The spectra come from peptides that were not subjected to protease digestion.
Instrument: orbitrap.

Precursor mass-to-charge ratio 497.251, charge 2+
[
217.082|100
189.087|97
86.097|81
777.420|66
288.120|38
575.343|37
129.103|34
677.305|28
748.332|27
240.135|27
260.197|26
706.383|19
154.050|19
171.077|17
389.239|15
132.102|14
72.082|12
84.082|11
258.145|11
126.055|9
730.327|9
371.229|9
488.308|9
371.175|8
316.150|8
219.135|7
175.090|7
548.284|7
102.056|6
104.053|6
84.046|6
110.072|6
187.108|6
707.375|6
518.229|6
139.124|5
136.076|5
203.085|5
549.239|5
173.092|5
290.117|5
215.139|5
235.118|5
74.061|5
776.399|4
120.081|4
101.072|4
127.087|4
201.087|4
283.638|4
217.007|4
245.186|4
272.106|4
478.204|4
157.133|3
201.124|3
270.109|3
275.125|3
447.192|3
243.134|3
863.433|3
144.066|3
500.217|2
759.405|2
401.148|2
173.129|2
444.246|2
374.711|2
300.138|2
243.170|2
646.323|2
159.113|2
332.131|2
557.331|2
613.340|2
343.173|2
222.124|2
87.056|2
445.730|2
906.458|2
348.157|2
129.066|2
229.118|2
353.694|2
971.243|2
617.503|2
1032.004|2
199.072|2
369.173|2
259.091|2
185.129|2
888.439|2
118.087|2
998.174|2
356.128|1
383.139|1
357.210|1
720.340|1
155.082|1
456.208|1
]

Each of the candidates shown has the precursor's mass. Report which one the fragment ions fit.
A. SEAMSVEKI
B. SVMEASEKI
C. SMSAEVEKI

The answer is SEAMSVEKI, option A.

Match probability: 99%
Peak assignments: immonium V 72.082, immonium E-H2O 84.046, immonium K-NH3 84.082, immonium L/I 86.097, immonium E 102.056, immonium M 104.053, y1 132.102, int SV-CO 159.113, int EA-CO 173.092, int AM-CO 175.090, int SV 187.108, a2 189.087, b2-H2O 199.072, int EA 201.087, int VE-CO 201.124, int AM 203.085, b2 217.082, int VE 229.118, int EK-H2O 240.135, y2-NH3 243.170, int EK 258.145, y2 260.197, b3-H2O 270.109, int AMS-H2O 272.106, b3 288.120, int AMS 290.117, int SVE 316.150, int EAM 332.131, y6(2+) 353.694, y3-H2O 371.229, y3 389.239, b4-H2O 401.148, int SVEK 444.246, int MSVE 447.192, y4 488.308, y5-H2O 557.331, y5 575.343, y6 706.383, y7-H2O 759.405, y7 777.420, y8 906.458